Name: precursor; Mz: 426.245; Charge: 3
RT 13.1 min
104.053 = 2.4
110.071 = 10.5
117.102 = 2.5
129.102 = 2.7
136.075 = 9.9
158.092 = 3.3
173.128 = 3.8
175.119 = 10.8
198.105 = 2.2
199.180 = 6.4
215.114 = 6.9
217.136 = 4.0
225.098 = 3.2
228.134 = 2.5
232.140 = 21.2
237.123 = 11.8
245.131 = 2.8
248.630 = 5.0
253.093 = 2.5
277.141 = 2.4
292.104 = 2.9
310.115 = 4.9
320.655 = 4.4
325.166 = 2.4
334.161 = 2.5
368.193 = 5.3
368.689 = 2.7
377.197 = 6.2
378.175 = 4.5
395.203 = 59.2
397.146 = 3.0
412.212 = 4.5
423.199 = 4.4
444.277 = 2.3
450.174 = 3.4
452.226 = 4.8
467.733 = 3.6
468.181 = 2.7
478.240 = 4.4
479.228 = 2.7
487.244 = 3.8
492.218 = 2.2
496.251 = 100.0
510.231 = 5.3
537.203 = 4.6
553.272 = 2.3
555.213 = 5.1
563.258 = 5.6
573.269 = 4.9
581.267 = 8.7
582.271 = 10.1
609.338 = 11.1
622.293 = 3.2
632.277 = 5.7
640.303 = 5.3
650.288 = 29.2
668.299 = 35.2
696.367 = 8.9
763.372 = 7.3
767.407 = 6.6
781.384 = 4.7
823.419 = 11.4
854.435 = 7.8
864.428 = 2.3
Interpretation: LLVQPHAHSFK
P(correct): 60%
Measured neutral mass: 1275.713 Da
Interpreted peaks:
| m/z | ion |
|---|---|
| 110.071 | H immonium |
| 129.102 | y1-H2O |
| 199.180 | a2 |
| 412.212 | y7^2 |
| 467.733 | y8-NH3^2 |
| 823.419 | y7 |

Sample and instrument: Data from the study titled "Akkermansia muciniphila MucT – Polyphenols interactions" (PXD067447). The sample was prepared from Akkermansia muciniphila ATCC BAA-835. Sample details: strain: MucT (ATCC BAA-835); material: cells; medium: basal medium; treatment: vehicle control; time: 12 h. The proteins were cleaved with trypsin. The peptide ions were fragmented by HCD; the mass spectrometer was Orbitrap Exploris 480.